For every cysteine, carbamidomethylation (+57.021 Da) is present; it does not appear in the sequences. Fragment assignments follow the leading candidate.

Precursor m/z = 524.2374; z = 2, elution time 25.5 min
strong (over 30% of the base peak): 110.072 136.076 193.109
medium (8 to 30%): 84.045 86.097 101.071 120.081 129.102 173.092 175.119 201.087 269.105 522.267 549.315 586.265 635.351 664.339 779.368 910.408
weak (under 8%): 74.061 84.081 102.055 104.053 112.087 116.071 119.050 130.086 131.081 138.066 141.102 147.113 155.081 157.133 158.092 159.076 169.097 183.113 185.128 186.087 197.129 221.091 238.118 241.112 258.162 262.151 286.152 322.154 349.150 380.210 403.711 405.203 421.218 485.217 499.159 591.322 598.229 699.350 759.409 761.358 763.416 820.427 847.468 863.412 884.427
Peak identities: {"y1": 175.119, "y4": 549.315, "y5": 664.339, "y6": 779.368, "y7": 910.408, "b2": 269.105, "b4": 499.159, "b5": 598.229, "y1-NH3": 158.092, "y2-NH3": 286.152, "y6-H2O": 761.358, "a2": 241.112, "immonium Q-NH3": 84.045, "immonium Q": 101.071, "immonium M": 104.053, "immonium H": 110.072, "immonium R-NH3": 112.087, "immonium F": 120.081}
Suggested sequence: HMDDVFQR
Estimated probability: 0.99
Mods: none; Bonds covered: 6 of 7; Organism: Myxococcus xanthus
Likely also present: YGQLTYM(ox)R/2 at m/z 524.25, with b2 221.091, y2 322.154, b3 349.150, y3 485.217, y4 586.265, y5 699.350, y7 884.427

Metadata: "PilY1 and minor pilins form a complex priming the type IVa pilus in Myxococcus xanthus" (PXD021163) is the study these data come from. organism=Myxococcus xanthus DK 1622. Conditions of this sample: strain: DK1622 derivative. The digestion used trypsin. Instrument | Q Exactive.